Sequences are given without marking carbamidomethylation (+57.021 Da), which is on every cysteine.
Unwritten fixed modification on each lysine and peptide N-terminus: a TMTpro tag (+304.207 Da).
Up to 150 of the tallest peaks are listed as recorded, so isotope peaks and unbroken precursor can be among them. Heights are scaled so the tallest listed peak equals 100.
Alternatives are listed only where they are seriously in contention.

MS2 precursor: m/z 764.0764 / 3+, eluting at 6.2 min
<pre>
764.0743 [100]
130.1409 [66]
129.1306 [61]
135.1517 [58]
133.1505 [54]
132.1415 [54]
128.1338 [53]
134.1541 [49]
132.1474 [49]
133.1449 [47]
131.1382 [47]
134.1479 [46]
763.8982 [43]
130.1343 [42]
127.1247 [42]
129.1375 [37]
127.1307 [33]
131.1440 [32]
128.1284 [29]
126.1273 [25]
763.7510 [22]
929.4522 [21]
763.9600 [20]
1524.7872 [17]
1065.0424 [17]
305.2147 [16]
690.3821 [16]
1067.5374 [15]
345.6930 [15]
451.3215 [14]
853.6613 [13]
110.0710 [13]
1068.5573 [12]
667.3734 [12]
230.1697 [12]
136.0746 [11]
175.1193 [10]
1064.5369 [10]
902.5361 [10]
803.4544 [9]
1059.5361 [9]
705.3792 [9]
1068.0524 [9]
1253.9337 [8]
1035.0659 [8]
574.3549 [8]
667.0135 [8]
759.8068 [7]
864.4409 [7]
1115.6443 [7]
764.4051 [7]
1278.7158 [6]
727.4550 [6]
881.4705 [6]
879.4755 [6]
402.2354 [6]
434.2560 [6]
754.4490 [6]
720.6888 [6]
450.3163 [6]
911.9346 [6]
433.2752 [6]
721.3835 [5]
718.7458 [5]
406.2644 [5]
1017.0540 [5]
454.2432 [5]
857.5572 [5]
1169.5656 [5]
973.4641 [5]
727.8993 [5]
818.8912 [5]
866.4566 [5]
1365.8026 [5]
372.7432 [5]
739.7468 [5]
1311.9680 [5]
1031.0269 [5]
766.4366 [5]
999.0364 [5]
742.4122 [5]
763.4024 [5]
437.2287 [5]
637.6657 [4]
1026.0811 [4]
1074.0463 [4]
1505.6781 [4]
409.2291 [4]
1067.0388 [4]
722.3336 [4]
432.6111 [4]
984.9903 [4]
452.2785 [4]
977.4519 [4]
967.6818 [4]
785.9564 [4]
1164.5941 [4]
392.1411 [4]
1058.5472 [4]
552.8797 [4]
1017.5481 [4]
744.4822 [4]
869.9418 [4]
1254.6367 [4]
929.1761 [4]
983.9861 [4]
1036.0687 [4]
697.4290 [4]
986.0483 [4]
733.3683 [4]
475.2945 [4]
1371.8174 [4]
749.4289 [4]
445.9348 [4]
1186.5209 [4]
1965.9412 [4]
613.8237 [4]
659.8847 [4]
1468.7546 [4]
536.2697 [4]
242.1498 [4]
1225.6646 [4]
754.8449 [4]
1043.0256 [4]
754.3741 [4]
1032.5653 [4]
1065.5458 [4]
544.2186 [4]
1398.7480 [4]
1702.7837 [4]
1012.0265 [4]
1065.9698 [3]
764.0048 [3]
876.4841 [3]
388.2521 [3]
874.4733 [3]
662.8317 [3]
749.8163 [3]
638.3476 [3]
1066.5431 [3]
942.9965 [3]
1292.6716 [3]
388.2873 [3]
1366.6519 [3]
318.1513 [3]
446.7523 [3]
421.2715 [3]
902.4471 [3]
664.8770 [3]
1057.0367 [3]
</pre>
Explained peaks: 110.0710 immonium H, 126.1273 reporter, 127.1247 reporter, 127.1307 reporter, 128.1284 reporter, 128.1338 reporter, 129.1306 reporter, 129.1375 reporter, 130.1343 reporter, 130.1409 reporter, 131.1382 reporter, 131.1440 reporter, 132.1415 reporter, 132.1474 reporter, 133.1449 reporter, 133.1505 reporter, 134.1479 reporter, 134.1541 reporter, 135.1517 reporter, 136.0746 immonium Y, 305.2147 whole tag, 372.7432 y3++, 406.2644 b1+, 451.3215 y1+, 667.3734 b3+, 705.3792 y8++, 727.4550 y3-NH3+, 744.4822 y3+, 754.3741 y9-NH3++, 764.0743 parent+++, 764.4051 parent+++ M+1, 766.4366 b4+, 857.5572 y4+, 864.4409 b5-NH3+, 881.4705 b5+, 911.9346 b12-NH3++, 942.9965 y12++, 1115.6443 y6+, 1278.7158 y7+, 1524.7872 y9+
Match: TFNVDMYEEIHRK [0.99]
Mods: only the fixed ones; Chemical formula: C90[13C]14H162N22[15N]4O29S; Monoisotopic mass: 2289.2073 Da; Mass error: +0.0 ppm; Intensity explained: 62%; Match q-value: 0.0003; Source protein: COP9 signalosome complex subunit 1 (GPS1, Q13098); Position in protein: 85-97; Observed mass: 2289.207 Da; Residues the ladder does not order: F2-N3, H11-R12

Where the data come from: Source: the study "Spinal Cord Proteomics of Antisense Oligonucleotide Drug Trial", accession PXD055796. Derived from Homo sapiens. Recorded for this sample: run type: fraction series; material: spinal cord tissue; extract: high-pH reversed-phase peptide fraction; fraction: 87. The peptides result from digestion with trypsin. Note that the data were acquired on Orbitrap Astral with HCD fragmentation.